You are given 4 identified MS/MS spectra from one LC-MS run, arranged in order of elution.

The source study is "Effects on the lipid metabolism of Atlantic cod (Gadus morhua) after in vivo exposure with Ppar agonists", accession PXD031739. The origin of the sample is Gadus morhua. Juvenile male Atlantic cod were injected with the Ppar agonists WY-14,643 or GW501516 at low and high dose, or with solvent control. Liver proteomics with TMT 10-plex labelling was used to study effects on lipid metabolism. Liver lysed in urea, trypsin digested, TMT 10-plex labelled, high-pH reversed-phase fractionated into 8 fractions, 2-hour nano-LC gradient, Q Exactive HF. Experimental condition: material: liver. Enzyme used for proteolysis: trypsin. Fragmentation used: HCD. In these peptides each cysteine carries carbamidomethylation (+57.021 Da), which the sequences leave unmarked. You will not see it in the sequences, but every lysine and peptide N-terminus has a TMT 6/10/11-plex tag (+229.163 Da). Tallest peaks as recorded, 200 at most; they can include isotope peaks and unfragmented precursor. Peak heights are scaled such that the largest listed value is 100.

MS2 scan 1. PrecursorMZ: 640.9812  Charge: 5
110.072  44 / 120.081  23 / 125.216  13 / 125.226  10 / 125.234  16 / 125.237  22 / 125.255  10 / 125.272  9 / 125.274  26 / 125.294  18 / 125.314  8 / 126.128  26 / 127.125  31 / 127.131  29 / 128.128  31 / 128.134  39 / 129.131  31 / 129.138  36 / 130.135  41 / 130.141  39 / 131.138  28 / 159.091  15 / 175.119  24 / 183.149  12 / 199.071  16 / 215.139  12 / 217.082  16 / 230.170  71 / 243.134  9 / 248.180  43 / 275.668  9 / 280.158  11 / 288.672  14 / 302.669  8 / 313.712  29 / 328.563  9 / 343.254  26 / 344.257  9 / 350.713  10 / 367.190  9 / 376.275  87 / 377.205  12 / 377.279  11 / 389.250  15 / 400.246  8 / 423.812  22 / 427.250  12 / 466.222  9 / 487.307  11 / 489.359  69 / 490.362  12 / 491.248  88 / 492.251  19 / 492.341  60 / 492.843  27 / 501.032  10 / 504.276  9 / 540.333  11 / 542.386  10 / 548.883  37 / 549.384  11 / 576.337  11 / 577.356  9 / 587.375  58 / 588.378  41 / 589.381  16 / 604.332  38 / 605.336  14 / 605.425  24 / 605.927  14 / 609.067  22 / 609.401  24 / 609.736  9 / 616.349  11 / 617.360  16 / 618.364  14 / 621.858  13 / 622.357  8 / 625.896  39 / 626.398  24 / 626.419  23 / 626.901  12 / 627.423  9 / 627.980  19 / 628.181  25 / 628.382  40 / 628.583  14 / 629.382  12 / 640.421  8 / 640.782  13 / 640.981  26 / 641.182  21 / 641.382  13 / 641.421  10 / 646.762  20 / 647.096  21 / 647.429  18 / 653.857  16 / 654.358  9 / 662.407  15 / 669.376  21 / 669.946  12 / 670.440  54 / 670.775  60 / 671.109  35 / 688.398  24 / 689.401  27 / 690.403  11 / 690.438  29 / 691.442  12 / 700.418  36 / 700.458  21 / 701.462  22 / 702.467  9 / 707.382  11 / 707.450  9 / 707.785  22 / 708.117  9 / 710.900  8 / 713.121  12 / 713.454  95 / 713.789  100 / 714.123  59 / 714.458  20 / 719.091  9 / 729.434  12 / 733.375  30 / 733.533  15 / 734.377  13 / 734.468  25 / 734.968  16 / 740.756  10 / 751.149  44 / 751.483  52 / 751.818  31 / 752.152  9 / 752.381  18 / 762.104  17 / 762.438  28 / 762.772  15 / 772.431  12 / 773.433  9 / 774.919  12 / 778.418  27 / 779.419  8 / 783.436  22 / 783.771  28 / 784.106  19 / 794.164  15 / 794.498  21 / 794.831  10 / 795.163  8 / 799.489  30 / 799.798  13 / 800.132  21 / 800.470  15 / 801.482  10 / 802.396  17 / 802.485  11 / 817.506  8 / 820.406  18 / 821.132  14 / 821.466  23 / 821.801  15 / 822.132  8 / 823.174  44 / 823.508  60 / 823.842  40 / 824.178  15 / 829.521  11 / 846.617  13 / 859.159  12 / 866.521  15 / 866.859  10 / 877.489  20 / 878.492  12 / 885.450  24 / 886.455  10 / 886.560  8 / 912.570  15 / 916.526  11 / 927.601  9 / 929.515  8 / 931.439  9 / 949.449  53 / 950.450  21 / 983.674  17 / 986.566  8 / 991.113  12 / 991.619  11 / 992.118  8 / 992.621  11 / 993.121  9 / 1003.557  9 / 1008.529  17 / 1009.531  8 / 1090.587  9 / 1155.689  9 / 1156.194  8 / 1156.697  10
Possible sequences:
* M(+15.99)NLESEIEALKEELIHLKK via the M+1 peak (firm)
Formula: C132[13C]16H251N29[15N]4O41S | Explained intensity: 56% | Source protein: Keratin 18a, tandem duplicate 1 (LOC115539991, A0A8C4YVX1)
Peak identities: 110.072 H immonium, 126.128 reporter, 127.125 reporter, 127.131 reporter, 128.128 reporter, 128.134 reporter, 129.131 reporter, 129.138 reporter, 130.135 reporter, 130.141 reporter, 131.138 reporter, 230.170 tag ion, 328.563 y4+++, 376.275 y1, 377.205 b1, 377.279 y1 M+1, 423.812 y3++, 427.250 b2-CH4SO, 491.248 b2, 492.251 b2 M+1, 492.341 y4++, 492.843 y4++ M+1, 540.333 b3-CH4SO, 542.386 int. ALK, 548.883 y5++, 549.384 y5++ M+1, 576.337 a3, 604.332 b3, 605.336 b3 M+1, 605.425 y6++, 605.927 y6++ M+1, 609.067 y9+++, 609.401 y9+++ M+1, 609.736 y9+++ M+2, 616.349 int. KEE, 627.980 precursor-CH4SO^5, 628.181 precursor-CH4SO^5 M+1, 628.382 precursor-CH4SO^5 M+2, 628.583 precursor-CH4SO^5 M+3, 640.782 precursor^5, 640.981 precursor^5 M+1, 641.182 precursor^5 M+2, 641.382 precursor^5 M+3, 646.762 y10+++, 647.096 y10+++ M+1, 647.429 y10+++ M+2, 669.376 b4-CH4SO, 669.946 y7++, 670.440 y11+++, 670.775 y11+++ M+1, 671.109 y11+++ M+2, 713.454 y12+++, 713.789 y12+++ M+1, 714.123 y12+++ M+2, 714.458 y12+++ M+3, 729.434 int. LKEE, 733.375 b4, 733.533 y2, 734.377 b4 M+1, 734.468 y8++, 734.968 y8++ M+1, 751.149 y13+++, 751.483 y13+++ M+1, 751.818 y13+++ M+2, 752.152 y13+++ M+3, 794.164 y14+++, 794.498 y14+++ M+1, 794.831 y14+++ M+2, 795.163 y14+++ M+3, 802.396 b5-H2O, 820.406 b5, 823.174 y15+++, 823.508 y15+++ M+1, 823.842 y15+++ M+2, 824.178 y15+++ M+3, 846.617 y3, 885.450 b6-CH4SO, 886.455 b6-CH4SO M+1, 931.439 b6-H2O, 949.449 b6, 950.450 b6 M+1, 983.674 y4

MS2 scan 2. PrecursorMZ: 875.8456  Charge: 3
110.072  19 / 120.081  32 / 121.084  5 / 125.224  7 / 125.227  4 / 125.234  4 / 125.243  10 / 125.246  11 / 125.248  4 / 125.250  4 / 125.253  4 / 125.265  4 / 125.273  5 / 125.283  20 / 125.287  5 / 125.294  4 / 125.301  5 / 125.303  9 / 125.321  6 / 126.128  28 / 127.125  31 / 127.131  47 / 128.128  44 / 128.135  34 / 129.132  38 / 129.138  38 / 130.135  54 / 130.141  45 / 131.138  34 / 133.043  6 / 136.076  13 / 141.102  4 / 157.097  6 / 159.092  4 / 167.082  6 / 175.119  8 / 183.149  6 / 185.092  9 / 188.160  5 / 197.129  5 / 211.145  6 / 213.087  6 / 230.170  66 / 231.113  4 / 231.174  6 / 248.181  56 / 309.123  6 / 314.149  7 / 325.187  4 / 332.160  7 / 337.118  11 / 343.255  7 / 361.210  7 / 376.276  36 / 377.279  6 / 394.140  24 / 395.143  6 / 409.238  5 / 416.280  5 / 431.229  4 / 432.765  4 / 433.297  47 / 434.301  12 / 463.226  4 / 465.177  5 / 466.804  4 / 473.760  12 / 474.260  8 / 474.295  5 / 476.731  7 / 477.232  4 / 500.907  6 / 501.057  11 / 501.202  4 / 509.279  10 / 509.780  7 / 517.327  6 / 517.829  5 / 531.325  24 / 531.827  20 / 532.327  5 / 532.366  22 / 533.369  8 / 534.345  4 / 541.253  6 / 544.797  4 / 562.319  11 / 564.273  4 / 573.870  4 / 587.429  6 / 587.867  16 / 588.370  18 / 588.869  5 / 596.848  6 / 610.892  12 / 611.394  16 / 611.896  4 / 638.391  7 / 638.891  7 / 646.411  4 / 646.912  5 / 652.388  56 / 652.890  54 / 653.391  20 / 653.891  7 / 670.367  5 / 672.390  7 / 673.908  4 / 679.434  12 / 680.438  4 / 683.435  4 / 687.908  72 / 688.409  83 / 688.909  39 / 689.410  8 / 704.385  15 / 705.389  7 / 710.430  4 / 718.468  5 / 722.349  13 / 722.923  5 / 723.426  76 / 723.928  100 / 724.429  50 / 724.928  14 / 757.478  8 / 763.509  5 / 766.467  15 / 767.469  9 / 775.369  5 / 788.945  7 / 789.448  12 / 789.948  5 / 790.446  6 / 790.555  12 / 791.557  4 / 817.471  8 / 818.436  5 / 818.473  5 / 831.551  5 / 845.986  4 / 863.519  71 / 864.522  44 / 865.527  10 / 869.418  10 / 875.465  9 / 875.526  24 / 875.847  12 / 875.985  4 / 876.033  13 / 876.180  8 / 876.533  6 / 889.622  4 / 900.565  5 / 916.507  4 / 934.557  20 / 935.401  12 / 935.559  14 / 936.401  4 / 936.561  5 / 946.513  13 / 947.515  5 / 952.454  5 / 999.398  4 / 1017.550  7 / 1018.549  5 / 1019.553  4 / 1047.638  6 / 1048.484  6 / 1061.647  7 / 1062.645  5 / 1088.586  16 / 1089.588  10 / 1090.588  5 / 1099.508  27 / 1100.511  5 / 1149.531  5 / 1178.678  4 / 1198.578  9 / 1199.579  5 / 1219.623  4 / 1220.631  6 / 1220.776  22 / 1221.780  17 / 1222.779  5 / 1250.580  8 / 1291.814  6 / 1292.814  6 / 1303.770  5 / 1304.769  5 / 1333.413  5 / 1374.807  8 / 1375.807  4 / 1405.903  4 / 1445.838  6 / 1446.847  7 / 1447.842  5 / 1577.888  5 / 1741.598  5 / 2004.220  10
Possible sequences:
* MITELEAAMLAPSFVGKK via the M+2 peak (good)
Formula: C111[13C]12H206N23[15N]3O31S2 | Explained intensity: 30% | Source protein: EF-hand calcium binding domain 7 (EFCAB7, A0A8C5BIV2)
Peak identities: 120.081 F immonium, 121.084 F immonium M+1, 126.128 reporter, 127.125 reporter, 127.131 reporter, 128.128 reporter, 128.135 reporter, 129.132 reporter, 129.138 reporter, 130.135 reporter, 130.141 reporter, 131.138 reporter, 230.170 tag ion, 231.174 tag ion M+1, 361.210 b1, 376.276 y1, 377.279 y1 M+1, 474.295 b2, 610.892 y7++, 611.394 y7++ M+1, 611.896 y7++ M+2, 646.411 y8++, 646.912 y8++ M+1, 704.385 b4, 705.389 b4 M+1, 790.555 y3, 791.557 y3 M+1, 817.471 b5, 818.473 b5 M+1, 889.622 y4, 946.513 b6, 947.515 b6 M+1, 1017.550 b7, 1018.549 b7 M+1, 1019.553 b7 M+2, 1088.586 b8, 1089.588 b8 M+1, 1090.588 b8 M+2, 1219.623 b9, 1220.631 b9 M+1, 1220.776 y7, 1221.780 y7 M+1, 1222.779 y7 M+2, 1291.814 y8, 1292.814 y8 M+1

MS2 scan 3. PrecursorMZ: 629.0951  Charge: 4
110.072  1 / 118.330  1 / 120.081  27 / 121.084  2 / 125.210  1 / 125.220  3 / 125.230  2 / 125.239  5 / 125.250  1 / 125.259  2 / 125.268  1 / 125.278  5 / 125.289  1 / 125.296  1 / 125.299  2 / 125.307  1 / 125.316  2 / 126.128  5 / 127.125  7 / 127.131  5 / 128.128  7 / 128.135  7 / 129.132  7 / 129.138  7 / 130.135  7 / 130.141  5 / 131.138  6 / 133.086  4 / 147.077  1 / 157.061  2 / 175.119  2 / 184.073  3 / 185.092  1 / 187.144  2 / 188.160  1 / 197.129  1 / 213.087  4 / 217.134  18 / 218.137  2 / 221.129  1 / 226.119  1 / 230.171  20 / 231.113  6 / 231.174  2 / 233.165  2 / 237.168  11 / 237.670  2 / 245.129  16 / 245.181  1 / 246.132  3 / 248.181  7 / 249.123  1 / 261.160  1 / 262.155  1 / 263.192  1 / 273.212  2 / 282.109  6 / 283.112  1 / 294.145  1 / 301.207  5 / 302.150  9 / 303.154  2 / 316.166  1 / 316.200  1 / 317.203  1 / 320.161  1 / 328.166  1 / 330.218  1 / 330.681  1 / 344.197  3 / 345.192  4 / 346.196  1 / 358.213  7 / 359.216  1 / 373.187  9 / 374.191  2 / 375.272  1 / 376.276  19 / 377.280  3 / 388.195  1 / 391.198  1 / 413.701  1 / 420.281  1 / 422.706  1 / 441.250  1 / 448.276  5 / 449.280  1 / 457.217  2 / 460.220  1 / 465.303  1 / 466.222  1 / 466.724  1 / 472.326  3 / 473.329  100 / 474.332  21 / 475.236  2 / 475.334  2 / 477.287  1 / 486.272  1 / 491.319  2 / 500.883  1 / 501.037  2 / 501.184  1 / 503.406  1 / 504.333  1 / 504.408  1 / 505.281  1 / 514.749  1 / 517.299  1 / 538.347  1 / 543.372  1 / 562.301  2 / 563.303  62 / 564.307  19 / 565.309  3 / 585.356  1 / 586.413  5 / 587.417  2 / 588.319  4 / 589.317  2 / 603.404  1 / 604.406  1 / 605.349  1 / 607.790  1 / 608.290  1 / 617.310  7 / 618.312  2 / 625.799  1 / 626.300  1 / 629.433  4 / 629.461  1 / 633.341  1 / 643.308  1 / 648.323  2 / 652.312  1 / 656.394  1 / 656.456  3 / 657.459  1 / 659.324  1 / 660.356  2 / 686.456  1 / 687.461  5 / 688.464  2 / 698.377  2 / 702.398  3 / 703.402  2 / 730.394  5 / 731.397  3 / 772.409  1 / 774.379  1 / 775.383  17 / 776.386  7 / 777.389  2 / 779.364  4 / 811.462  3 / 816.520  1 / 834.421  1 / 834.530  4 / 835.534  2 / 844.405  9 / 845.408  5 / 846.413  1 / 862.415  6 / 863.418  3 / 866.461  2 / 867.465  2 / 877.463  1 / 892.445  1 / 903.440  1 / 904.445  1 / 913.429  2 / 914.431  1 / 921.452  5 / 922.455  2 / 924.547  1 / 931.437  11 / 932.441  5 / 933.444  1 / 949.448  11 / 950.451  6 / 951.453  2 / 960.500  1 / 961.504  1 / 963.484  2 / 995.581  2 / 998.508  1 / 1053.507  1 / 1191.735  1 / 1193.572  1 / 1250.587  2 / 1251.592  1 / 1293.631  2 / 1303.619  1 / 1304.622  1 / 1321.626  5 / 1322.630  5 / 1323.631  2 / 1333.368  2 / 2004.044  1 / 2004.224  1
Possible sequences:
* AFDPDSSPFGAPFLFTLPK via the M+1 peak (firm)
Formula: C116[13C]8H180N22[15N]2O31 | Explained intensity: 76% | Source protein: Desmocollin-2-like (LOC115549004, A0A8C5F7T8)
Peak identities: 120.081 F immonium, 121.084 F immonium M+1, 126.128 reporter, 127.125 reporter, 127.131 reporter, 128.128 reporter, 128.135 reporter, 129.132 reporter, 129.138 reporter, 130.135 reporter, 130.141 reporter, 131.138 reporter, 185.092 int. SP, 213.087 int. DP, 217.134 int. PF-CO, 218.137 int. PF-CO M+1, 221.129 int. FT-CO, 226.119 int. GAP, 230.171 tag ion, 231.113 int. FT-H2O, 231.174 tag ion M+1, 233.165 int. FL-CO, 237.168 y2++, 237.670 y2++ M+1, 245.129 int. PF, 246.132 int. PF M+1, 249.123 int. FT, 261.160 int. FL, 273.212 a1, 301.207 b1, 302.150 int. PFG, 303.154 int. PFG M+1, 316.166 int. APF, 358.213 int. PFL, 359.216 int. PFL M+1, 373.187 int. PFGA, 374.191 int. PFGA M+1, 376.276 y1, 377.280 y1 M+1, 420.281 a2, 448.276 b2, 449.280 b2 M+1, 465.303 y6-H2O++, 473.329 y2, 474.332 y2 M+1, 475.334 y2 M+2, 505.281 int. PFLF, 563.303 b3, 564.307 b3 M+1, 565.309 b3 M+2, 586.413 y3, 587.417 y3 M+1, 617.310 int. PFGAPF, 618.312 int. PFGAPF M+1, 660.356 b4, 687.461 y4, 688.464 y4 M+1, 775.383 b5, 776.386 b5 M+1, 777.389 b5 M+2, 816.520 y5-H2O, 834.421 a6, 834.530 y5, 835.534 y5 M+1, 844.405 b6-H2O, 845.408 b6-H2O M+1, 846.413 b6-H2O M+2, 862.415 b6, 863.418 b6 M+1, 921.452 a7, 922.455 a7 M+1, 931.437 b7-H2O, 932.441 b7-H2O M+1, 933.444 b7-H2O M+2, 949.448 b7, 950.451 b7 M+1, 951.453 b7 M+2, 1191.735 y8, 1193.572 b9, 1250.587 b10, 1251.592 b10 M+1, 1293.631 a11, 1303.619 b11-H2O, 1304.622 b11-H2O M+1, 1321.626 b11, 1322.630 b11 M+1, 1323.631 b11 M+2

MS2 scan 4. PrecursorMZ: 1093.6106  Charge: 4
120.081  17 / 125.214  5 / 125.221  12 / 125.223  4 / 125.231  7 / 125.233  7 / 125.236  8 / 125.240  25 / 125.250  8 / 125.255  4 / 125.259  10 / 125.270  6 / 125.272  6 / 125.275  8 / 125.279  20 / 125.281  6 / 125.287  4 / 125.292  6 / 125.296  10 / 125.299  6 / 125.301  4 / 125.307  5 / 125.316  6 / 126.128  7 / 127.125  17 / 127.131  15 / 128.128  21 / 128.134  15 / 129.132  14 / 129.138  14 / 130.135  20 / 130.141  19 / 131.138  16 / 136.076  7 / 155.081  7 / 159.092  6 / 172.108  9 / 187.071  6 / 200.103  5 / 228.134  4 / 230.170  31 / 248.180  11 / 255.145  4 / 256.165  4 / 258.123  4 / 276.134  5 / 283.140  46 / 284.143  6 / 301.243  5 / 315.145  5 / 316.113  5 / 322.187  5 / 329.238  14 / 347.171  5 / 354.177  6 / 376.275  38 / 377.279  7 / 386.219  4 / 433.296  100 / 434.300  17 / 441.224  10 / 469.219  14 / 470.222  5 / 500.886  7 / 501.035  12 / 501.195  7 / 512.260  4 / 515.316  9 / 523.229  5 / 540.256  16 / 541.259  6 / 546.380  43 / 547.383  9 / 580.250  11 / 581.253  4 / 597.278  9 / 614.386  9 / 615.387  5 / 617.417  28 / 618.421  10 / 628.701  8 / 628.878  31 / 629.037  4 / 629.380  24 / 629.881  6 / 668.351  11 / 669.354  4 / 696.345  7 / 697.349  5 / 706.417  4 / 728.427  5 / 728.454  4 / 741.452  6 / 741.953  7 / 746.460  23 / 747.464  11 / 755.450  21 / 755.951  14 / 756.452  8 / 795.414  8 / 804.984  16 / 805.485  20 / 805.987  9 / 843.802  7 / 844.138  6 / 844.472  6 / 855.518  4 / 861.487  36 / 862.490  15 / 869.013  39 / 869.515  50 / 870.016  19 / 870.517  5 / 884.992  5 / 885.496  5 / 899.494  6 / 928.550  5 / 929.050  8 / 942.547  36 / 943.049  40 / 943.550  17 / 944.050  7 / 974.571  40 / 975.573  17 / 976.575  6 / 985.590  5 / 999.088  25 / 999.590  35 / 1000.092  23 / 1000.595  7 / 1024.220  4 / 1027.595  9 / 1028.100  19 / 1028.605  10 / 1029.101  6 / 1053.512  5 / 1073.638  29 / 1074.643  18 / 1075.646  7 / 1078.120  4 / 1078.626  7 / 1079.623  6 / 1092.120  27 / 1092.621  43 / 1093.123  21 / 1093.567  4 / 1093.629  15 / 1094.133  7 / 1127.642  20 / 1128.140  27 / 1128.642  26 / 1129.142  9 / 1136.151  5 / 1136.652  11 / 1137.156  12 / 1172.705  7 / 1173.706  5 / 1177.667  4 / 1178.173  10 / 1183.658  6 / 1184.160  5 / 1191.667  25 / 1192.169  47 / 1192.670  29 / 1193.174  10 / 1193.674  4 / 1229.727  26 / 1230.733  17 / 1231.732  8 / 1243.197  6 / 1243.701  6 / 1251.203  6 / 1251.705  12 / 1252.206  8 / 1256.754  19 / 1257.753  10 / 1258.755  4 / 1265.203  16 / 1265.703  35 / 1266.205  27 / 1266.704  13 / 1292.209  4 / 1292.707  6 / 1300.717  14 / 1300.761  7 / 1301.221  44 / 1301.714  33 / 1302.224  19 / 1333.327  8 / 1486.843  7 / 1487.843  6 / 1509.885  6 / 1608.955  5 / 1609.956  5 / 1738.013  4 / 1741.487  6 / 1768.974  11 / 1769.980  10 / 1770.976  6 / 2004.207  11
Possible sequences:
* VWVNGNKPGVVQFLGEAQFAPGQWAGVVLDEAIGK via the M+3 peak (firm)
Formula: C195[13C]12H318N47[15N]3O53 | Explained intensity: 75% | Source protein: CAP-Gly domain containing linker protein 1 (CLIP1, A0A8C5AIT6)
Peak identities: 120.081 F immonium, 126.128 reporter, 127.125 reporter, 127.131 reporter, 128.128 reporter, 128.134 reporter, 129.132 reporter, 129.138 reporter, 130.135 reporter, 130.141 reporter, 131.138 reporter, 155.081 int. PG, 159.092 W immonium, 172.108 int. AQ-CO, 187.071 int. GE, 200.103 int. AQ, 228.134 int. VQ, 230.170 tag ion, 256.165 int. GVV, 258.123 int. WA, 276.134 int. QF, 283.140 int. PGQ, 284.143 int. PGQ M+1, 301.243 a1, 315.145 int. QW, 316.113 int. DEA, 329.238 b1, 347.171 int. AQF, 354.177 int. APGQ, 376.275 y1, 377.279 y1 M+1, 433.296 y2, 434.300 y2 M+1, 469.219 int. PGQW, 470.222 int. PGQW M+1, 515.316 b2, 540.256 int. PGQWA, 541.259 int. PGQWA M+1, 546.380 y3, 547.383 y3 M+1, 597.278 int. PGQWAG, 614.386 b3, 615.387 b3 M+1, 617.417 y4, 618.421 y4 M+1, 628.878 b7++, 629.380 b7++ M+1, 629.881 b7++ M+2, 728.427 b4, 728.454 y5-H2O, 746.460 y5, 747.464 y5 M+1, 755.450 b10++, 755.951 b10++ M+1, 756.452 b10++ M+2, 804.984 b11++, 805.485 b11++ M+1, 805.987 b11++ M+2, 861.487 y6, 862.490 y6 M+1, 869.013 b12++, 869.515 b12++ M+1, 870.016 b12++ M+2, 870.517 b12++ M+3, 884.992 y15++, 885.496 y15++ M+1, 899.494 b6, 942.547 b13++, 943.049 b13++ M+1, 943.550 b13++ M+2, 944.050 b13++ M+3, 974.571 y7, 975.573 y7 M+1, 976.575 y7 M+2, 999.088 b14++, 999.590 b14++ M+1, 1000.092 b14++ M+2, 1000.595 b14++ M+3, 1027.595 b15++, 1028.100 b15++ M+1, 1028.605 b15++ M+2, 1029.101 b15++ M+3, 1073.638 y8, 1074.643 y8 M+1, 1075.646 y8 M+2, 1127.642 b17++, 1128.140 b17++ M+1, 1128.642 b17++ M+2, 1129.142 b17++ M+3, 1172.705 y9, 1173.706 y9 M+1, 1191.667 b18++, 1192.169 b18++ M+1, 1192.670 b18++ M+2, 1193.174 b18++ M+3, 1229.727 y10, 1230.733 y10 M+1, 1231.732 y10 M+2, 1256.754 b7, 1257.753 b7 M+1, 1258.755 b7 M+2, 1265.203 b19++, 1265.703 b19++ M+1, 1266.205 b19++ M+2, 1266.704 b19++ M+3, 1292.209 b20-NH3++, 1292.707 b20-NH3++ M+1, 1300.717 b20++, 1300.761 y11, 1301.221 b20++ M+1, 1301.714 b20++ M+2, 1302.224 b20++ M+3, 1486.843 y12, 1487.843 y12 M+1, 1509.885 b10, 1608.955 b11, 1609.956 b11 M+1, 1768.974 y15, 1769.980 y15 M+1, 1770.976 y15 M+2